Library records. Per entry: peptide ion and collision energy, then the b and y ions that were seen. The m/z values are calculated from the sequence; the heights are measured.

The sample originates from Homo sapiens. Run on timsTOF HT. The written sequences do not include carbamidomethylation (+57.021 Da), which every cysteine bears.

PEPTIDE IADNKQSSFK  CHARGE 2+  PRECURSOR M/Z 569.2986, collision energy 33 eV
[300.155,748] b3
[381.213,1000] y3
[468.245,718] y4
[542.293,417] b5
[596.304,748] y5
[670.352,524] b6
[724.399,670] y6
[757.384,524] b7
[838.442,543] y7
[844.416,350] b8
[953.469,757] y8
[991.484,505] b9
[1024.506,379] y9

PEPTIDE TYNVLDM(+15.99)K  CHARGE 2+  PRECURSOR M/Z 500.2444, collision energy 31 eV
[265.118,290] b2
[294.148,834] y2
[379.161,290] b3
[409.175,309] y3
[522.259,301] y4
[621.328,270] y5
[735.371,1000] y6
[898.434,151] y7

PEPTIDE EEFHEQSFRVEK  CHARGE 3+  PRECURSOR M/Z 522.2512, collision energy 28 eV
[383.216,1000] y6^2
[531.325,364] y4
[580.296,651] y9^2
[595.765,977] b9^2
[653.831,582] y10^2
[709.820,527] b11^2
[718.352,256] y11^2
[765.425,659] y6
[1022.527,597] y8

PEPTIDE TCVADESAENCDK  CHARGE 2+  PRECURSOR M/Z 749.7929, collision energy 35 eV
[262.086,459] b2
[262.140,29] y2
[361.154,561] b3
[422.170,141] y3
[432.191,296] b4
[536.213,302] y4
[547.218,216] b5
[665.256,258] y5
[676.261,116] b6
[736.293,316] y6
[763.293,106] b7
[823.325,532] y7
[834.330,65] b8
[952.368,302] y8
[963.372,19] b9
[1067.395,539] y9
[1077.415,35] b10
[1138.432,1000] y10
[1237.446,37] b11
[1237.500,557] y11
[1352.473,13] b12
[1397.531,31] y12